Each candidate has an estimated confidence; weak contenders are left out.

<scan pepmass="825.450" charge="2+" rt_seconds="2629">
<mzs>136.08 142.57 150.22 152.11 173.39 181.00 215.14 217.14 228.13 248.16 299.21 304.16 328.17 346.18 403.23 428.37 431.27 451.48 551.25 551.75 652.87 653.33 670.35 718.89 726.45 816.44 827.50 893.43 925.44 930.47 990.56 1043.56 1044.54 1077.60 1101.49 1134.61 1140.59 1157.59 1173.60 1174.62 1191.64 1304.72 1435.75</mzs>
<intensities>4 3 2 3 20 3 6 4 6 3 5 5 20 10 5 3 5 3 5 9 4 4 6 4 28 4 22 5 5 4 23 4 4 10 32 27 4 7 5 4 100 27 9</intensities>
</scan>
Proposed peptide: LTMLGGSYTPLLVER
Confidence: 99%
Runners-up: none
Mods: none | Elemental formula: C74H124N18O22S | Calculated monoisotopic mass: 1648.8858 Da | Bond coverage: 10 of 14 | Source protein: Uncharacterized protein (FEAC_13820, A0A0D8FUC7) | Position in protein: 63-77
Peak annotations: 304.16 y2; 403.23 y3; 726.45 y6; 827.50 y7; 990.56 y8; 1077.60 y9; 1134.61 y10; 1191.64 y11; 1304.72 y12; 652.87 y12++; 1435.75 y13; 215.14 b2; 346.18 b3; 1174.62 y11-NH3; 328.17 b3-H2O; 816.44 parent-H2O++; 228.13 int LGG; 136.08 imm. Y

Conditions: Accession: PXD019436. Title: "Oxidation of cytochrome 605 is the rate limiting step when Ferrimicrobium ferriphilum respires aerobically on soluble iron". The sample was obtained from Ferrimicrobium acidiphilum DSM 19497. Sample conditions: run type: fraction series; strain: DSM 19497; material: cells; fraction: basic reverse phase fraction 02. The digesting enzyme was trypsin. Fragmentation was carried out by HCD, with Orbitrap Fusion as the instrument.